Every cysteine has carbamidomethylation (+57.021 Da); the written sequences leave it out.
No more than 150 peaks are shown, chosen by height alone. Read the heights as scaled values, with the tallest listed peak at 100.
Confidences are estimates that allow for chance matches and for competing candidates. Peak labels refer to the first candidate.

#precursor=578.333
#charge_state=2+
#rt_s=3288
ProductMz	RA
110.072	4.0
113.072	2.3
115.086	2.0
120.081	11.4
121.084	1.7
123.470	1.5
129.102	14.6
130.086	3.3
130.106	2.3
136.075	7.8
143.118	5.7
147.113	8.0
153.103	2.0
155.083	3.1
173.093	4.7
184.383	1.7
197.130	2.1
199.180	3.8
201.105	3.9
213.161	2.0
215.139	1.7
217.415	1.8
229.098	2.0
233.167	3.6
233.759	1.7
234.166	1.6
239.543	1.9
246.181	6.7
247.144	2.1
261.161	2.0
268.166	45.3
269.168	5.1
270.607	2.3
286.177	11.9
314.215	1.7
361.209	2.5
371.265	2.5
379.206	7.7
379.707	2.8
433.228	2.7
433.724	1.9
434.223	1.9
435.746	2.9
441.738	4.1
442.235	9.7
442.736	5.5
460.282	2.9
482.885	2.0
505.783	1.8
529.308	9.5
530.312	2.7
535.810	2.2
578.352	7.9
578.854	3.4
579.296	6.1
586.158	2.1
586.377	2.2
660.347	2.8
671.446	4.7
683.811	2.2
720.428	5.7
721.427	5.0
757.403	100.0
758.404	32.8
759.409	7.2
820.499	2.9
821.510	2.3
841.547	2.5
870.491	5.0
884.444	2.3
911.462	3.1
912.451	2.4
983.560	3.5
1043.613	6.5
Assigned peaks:
757.40	y7
268.17	b3-H2O
758.40	y7 isotope
286.18	b3
529.31	y5
379.21	y7^2
759.41	y7 2nd isotope
269.17	b3-H2O isotope
870.49	y8
173.09	b2
201.11	int. PM-CO
983.56	y9
155.08	b2-H2O
435.75	y8^2
379.71	y7^2 isotope
660.35	y6
530.31	y5 isotope
197.13	int. TL-H2O
229.10	int. PM
215.14	int. TL
Match: ATLLPMPLSGR
Chance of being right: 99%
Theoretical neutral mass: 1154.6482 Da; Intensity explained: 56%; Cleavages seen: 5 of 10; Protein's organism: Homo sapiens; Measured neutral mass: 1154.651 Da

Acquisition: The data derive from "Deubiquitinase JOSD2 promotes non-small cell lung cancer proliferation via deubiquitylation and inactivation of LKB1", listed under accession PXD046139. organism=Homo sapiens. Conditions of this sample: material: cell lysate affinity pull-down. Proteolysis: trypsin. Acquisition: HCD on Q Exactive Plus.